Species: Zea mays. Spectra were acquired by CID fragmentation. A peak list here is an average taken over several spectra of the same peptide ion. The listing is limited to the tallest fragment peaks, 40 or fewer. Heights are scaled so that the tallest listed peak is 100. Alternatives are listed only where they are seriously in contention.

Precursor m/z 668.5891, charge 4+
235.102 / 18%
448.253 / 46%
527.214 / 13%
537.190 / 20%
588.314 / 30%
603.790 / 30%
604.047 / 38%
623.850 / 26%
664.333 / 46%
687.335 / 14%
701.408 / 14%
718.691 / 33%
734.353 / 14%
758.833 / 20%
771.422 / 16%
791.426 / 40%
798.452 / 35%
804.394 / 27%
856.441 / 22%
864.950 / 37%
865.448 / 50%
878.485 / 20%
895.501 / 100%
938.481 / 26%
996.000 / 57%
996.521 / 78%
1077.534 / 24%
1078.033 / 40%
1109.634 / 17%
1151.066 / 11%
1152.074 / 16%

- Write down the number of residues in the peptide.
  The peptide is 21 residues long.

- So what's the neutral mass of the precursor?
  Using (m/z − 1.00728) × 4, the mass is 2670.327 Da.

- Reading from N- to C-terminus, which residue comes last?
  R, that is, arginine.

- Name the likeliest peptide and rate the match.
  LEQFYDFFTFSHLTPPLHYIR, probability 99%

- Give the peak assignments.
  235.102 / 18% int(FS)
448.253 / 46% y7++
527.214 / 13% n/a
537.190 / 20% n/a
588.314 / 30% y4
603.790 / 30% n/a
604.047 / 38% n/a
623.850 / 26% y10++
664.333 / 46% y16+++
687.335 / 14% n/a
701.408 / 14% y5
718.691 / 33% y17+++
734.353 / 14% n/a
758.833 / 20% n/a
771.422 / 16% n/a
791.426 / 40% y13++
798.452 / 35% y6
804.394 / 27% n/a
856.441 / 22% y14-NH3++
864.950 / 37% y14++
865.448 / 50% y14++ isotope
878.485 / 20% y7-NH3
895.501 / 100% y7
938.481 / 26% y15++
996.000 / 57% y16++
996.521 / 78% n/a
1077.534 / 24% y17++
1078.033 / 40% y17++ isotope
1109.634 / 17% y9
1151.066 / 11% y18++
1152.074 / 16% n/a

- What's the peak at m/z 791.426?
  mz=791.426; ion=y13++; description=the last 13 residues (TFSHLTPPLHYIR), charge 2+

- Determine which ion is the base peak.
  That peak, m/z 895.501, is y7: the last 7 residues (PPLHYIR), charge 1+.

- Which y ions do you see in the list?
  y4, y5, y6, y7, y9, y10, y13, y14, y15, y16, y17 and y18.